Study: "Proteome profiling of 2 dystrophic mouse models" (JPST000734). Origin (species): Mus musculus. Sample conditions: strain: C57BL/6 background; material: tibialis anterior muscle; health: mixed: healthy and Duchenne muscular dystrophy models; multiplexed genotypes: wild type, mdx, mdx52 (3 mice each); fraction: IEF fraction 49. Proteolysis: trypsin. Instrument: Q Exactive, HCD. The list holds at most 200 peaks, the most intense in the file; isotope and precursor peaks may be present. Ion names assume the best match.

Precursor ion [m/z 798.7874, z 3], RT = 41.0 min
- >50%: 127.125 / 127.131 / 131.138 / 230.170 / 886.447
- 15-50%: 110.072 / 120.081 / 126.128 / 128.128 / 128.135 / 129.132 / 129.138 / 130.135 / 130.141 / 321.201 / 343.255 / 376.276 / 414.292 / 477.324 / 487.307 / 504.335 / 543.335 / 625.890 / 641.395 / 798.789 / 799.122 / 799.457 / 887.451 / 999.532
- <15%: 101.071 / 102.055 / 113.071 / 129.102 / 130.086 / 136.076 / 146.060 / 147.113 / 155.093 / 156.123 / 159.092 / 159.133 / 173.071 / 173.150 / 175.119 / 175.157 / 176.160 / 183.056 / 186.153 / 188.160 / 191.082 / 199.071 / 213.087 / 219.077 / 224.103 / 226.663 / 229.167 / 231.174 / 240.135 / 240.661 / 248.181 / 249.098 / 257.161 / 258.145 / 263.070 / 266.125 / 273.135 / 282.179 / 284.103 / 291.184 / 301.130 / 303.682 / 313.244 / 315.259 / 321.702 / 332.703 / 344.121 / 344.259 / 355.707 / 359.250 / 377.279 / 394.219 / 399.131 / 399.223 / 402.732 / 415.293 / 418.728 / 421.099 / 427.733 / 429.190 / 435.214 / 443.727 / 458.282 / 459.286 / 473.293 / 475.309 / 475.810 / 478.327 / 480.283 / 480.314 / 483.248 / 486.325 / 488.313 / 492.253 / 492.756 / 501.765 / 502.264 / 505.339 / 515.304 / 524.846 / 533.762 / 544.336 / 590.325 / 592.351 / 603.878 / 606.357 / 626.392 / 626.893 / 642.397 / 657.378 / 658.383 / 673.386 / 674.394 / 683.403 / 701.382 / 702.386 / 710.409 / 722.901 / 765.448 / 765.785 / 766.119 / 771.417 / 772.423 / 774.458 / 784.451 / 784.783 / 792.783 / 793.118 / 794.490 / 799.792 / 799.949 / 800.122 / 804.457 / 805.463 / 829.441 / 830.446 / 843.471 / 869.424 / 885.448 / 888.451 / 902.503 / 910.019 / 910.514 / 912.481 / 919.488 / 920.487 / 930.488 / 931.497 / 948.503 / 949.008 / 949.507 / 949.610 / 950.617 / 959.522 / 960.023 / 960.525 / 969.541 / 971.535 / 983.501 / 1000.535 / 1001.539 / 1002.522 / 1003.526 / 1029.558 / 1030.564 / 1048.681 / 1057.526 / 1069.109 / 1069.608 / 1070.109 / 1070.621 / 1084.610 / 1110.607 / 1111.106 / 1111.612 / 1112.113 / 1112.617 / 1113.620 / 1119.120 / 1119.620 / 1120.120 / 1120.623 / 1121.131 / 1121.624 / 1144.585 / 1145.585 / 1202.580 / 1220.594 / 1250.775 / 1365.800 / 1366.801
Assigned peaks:
| m/z | ion |
|---|---|
| 101.071 | immonium Q |
| 126.128 | reporter ion |
| 127.125 | reporter ion |
| 127.131 | reporter ion |
| 128.128 | reporter ion |
| 128.135 | reporter ion |
| 129.132 | reporter ion |
| 129.138 | reporter ion |
| 130.135 | reporter ion |
| 130.141 | reporter ion |
| 131.138 | reporter ion |
| 159.092 | immonium W |
| 230.170 | intact tag |
| 231.174 | intact tag 13C |
| 359.250 | y1-NH3 |
| 376.276 | y1 |
| 377.279 | y1 13C |
| 458.282 | b1 |
| 459.286 | b1 13C |
| 475.309 | y4²⁺ |
| 475.810 | y4²⁺ 13C |
| 477.324 | y2 |
| 478.327 | y2 13C |
| 487.307 | a2 |
| 488.313 | a2 13C |
| 515.304 | b2 |
| 524.846 | y5²⁺ |
| 592.351 | y3 |
| 625.890 | y7²⁺ |
| 626.392 | y7²⁺ 13C |
| 626.893 | y7²⁺ 13C2 |
| 673.386 | a3 |
| 674.394 | a3 13C |
| 683.403 | y8²⁺ |
| 701.382 | b3 |
| 702.386 | b3 13C |
| 774.458 | y10-H2O²⁺ |
| 792.783 | prec-H2O³⁺ |
| 793.118 | prec-NH3³⁺ |
| 798.789 | prec³⁺ |
| 799.122 | prec³⁺ 13C |
| 799.457 | prec³⁺ 13C2 |
| 799.792 | prec³⁺ 13C3 |
| 829.441 | b4 |
| 830.446 | b4 13C |
| 912.481 | b5-H2O |
| 930.488 | b5 |
| 931.497 | b5 13C |
| 949.610 | y4 |
| 950.617 | y4 13C |
| 959.522 | b12²⁺ |
| 960.023 | b12²⁺ 13C |
| 960.525 | b12²⁺ 13C2 |
| 1029.558 | b6 |
| 1030.564 | b6 13C |
| 1048.681 | y5 |
| 1144.585 | b7 |
| 1145.585 | b7 13C |
| 1250.775 | y7 |
| 1365.800 | y8 |
| 1366.801 | y8 13C |
Candidate: [TMT6plex]-K[Succinyl]GWQTVDTTVK[TMT6plex]DTK[TMT6plex] - 90%
PTMs: a TMT 6/10/11-plex tag on the N-terminus, succinylation on K1, a TMT 6/10/11-plex tag on K11 and a TMT 6/10/11-plex tag on K14
Molecular formula: C98[13C]12H179N22[15N]3O33
Calculated monoisotopic mass: 2393.3411 Da
Precursor mass error: -0.3 ppm
Matched intensity: 56%
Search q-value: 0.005
Protein match: Titin (Ttn, A2ASS6)